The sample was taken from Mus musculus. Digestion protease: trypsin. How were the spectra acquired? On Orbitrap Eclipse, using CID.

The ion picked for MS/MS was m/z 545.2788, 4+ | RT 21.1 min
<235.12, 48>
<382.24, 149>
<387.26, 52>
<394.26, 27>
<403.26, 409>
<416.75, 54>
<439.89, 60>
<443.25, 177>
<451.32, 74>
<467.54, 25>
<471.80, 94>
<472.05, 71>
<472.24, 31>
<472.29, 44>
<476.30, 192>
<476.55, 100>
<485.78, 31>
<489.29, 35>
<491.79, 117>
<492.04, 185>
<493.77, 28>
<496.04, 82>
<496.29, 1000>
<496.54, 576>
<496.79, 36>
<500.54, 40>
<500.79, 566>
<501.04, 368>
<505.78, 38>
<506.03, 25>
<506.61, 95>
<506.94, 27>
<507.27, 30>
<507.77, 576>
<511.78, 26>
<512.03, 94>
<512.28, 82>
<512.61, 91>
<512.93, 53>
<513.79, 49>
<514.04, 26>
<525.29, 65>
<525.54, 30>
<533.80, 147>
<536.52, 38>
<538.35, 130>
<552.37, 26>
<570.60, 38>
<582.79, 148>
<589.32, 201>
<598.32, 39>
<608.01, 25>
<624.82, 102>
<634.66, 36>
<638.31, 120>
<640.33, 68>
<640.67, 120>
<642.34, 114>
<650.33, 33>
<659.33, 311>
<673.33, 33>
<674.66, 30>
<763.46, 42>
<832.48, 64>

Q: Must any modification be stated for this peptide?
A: Yes, list a TMTpro tag on the N-terminus, phosphorylation on S9 and a TMTpro tag on K13.

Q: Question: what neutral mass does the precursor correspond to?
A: First m/z − 1.00728, then × 4: 2177.086 Da.

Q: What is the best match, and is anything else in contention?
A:
1. (tmtpro)-RAHTDEPHS(ph)PQSK(tmtpro)	secure, 99%

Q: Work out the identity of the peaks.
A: {"382.24": "y4^2", "416.75": "y5-H3PO4^2", "443.25": "b5^2", "451.32": "y1", "507.77": "b6^2", "533.80": "y7-H3PO4^2", "538.35": "y2", "582.79": "y7^2", "598.32": "y8-H3PO4^2", "624.82": "b8^2", "638.31": "y8-H2O^2", "659.33": "b9-H3PO4^2", "763.46": "y4", "832.48": "y5-H3PO4"}